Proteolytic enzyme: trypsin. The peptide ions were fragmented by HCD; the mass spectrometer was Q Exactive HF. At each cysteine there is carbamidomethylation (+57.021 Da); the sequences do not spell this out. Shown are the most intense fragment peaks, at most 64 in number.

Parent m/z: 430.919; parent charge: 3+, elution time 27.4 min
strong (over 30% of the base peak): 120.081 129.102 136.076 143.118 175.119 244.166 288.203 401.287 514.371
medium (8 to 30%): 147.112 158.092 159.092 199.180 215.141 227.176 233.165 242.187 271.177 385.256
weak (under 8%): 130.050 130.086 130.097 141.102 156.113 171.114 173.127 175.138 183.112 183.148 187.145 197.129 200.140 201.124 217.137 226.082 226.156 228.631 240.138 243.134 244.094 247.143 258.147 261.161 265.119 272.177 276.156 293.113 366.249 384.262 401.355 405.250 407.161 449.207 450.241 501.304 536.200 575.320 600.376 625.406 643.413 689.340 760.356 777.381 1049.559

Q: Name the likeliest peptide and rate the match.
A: LKYENELLLR
P(correct): 0.99

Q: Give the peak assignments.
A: 401.287 [y3] | 175.119 [y1] | 136.076 [Imm-Y] | 288.203 [y2] | 514.371 [y4] | 199.180 [int LL-28] | 271.177 [y2-17] | 215.141 [int EL-28] | 242.187 [b2] | 227.176 [int LL] | 158.092 [y1-17] | 643.413 [y5] | 244.094 [int EN] | 293.113 [int YE] | 265.119 [int YE-28] | 777.381 [b6] | 760.356 [b6-17] | 226.082 [int EN-18] | 536.200 [int YENE] | 384.262 [y3-17] | 243.134 [int EL] | 625.406 [y5-18] | 1049.559 [y8] | 405.250 [b3]

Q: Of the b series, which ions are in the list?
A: b2, b3 and b6.

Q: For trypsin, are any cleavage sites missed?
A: Number missed: 1, directly after K2.

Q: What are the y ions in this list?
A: y1, y2, y3, y4, y5 and y8.

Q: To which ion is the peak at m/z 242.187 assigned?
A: The ion b2 gives the peak at m/z 242.187; it corresponds to the first 2 residues (LK), charge 1+.